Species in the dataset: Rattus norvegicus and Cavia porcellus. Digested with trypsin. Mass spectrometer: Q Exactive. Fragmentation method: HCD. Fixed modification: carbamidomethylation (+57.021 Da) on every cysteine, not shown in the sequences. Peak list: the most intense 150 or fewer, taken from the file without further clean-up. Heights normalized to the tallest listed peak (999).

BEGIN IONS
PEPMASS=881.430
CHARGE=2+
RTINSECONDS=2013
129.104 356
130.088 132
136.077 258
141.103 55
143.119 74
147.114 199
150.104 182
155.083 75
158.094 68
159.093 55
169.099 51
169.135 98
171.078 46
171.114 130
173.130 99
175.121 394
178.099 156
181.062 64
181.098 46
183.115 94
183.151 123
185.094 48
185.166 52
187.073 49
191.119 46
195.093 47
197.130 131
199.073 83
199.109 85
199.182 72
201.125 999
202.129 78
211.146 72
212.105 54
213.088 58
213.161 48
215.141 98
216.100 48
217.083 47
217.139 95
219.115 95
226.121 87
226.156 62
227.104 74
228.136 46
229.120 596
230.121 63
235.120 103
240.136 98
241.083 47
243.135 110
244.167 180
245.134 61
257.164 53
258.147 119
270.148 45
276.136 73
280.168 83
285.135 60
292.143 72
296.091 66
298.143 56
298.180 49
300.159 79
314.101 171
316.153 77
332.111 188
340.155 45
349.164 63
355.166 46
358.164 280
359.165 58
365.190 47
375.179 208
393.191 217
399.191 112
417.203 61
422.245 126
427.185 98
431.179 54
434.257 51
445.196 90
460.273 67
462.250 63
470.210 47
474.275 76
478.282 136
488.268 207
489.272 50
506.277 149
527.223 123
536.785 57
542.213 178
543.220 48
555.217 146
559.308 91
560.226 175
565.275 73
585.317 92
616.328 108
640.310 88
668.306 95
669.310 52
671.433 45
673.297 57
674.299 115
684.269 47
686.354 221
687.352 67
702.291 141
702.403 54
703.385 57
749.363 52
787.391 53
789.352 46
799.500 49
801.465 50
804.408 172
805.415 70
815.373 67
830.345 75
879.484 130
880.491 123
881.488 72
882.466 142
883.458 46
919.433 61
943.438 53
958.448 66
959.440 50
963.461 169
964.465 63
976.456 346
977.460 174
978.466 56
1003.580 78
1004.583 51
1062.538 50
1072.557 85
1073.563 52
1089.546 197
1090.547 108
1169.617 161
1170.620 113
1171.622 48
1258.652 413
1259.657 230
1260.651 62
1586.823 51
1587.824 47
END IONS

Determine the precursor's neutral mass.
1760.845 Da. Working: subtract the proton mass 1.00728 from the m/z, then multiply by 2.

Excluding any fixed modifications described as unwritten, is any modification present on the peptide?
No modifications to list.

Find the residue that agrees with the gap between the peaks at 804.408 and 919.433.
Observed difference: 115.025. Matching residue: aspartate (D). Residue mass: 115.027.

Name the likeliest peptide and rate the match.
DLESDIIGDTSGHFQK
Confidence in the match: almost certain
Competing matches: none in contention

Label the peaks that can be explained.
147.114 y1, 422.245 y3, 559.308 y4, 616.328 y5, 804.408 y7, 919.433 y8, 976.456 y9, 1089.546 y10, 229.120 b2, 358.164 b3, 445.196 b4, 560.226 b5, 958.448 b9, 129.104 y1-H2O, 130.088 y1-NH3, 257.164 y2-H2O, 258.147 y2-NH3, 787.391 y7-NH3, 340.155 b3-H2O, 427.185 b4-H2O, 542.213 b5-H2O, 201.125 a2, 417.203 a4, 298.143 internal SDI-H2O, 314.101 internal ESD-H2O, 316.153 internal SDI, 332.111 internal ESD, 202.129 a2 13C, 230.121 b2 13C, 359.165 b3 13C, 543.220 b5-H2O 13C, 805.415 y7 13C, 977.460 y9 13C, 978.466 y9 13C2, 1090.547 y10 13C

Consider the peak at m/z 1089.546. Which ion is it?
The signal at m/z 1089.546 is annotated y10: the last 10 residues (IGDTSGHFQK), charge 1+.

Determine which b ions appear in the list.
b2, b3, b4, b5 and b9.

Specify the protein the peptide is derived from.
Annexin A6 (Anxa6, P48037, Rattus norvegicus), residues 141 to 156; the same sequence is also encoded elsewhere (other genes: 2).

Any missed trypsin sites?
No missed cleavages.